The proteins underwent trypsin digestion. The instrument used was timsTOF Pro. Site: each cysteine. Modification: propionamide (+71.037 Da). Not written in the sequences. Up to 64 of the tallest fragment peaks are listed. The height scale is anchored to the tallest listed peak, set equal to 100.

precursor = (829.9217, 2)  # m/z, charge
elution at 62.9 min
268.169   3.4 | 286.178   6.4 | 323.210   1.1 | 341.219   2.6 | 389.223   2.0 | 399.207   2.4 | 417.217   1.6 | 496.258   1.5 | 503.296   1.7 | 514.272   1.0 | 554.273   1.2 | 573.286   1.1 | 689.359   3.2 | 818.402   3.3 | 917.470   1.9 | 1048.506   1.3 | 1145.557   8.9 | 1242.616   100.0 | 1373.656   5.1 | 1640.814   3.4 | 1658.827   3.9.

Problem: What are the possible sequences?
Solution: LATMPPMVEGEGLASR
Match confidence: 99%
Alternatives: n/a

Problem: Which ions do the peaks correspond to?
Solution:
268.169,b3-H2O
286.178,b3
389.223,a4
399.207,b4-H2O
417.217,b4
496.258,b5-H2O
503.296,y5
514.272,b5
573.286,y11++
689.359,y7
818.402,y8
917.470,y9
1048.506,y10
1145.557,y11
1242.616,y12
1373.656,y13
1658.827,parent

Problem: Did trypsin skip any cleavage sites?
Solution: None.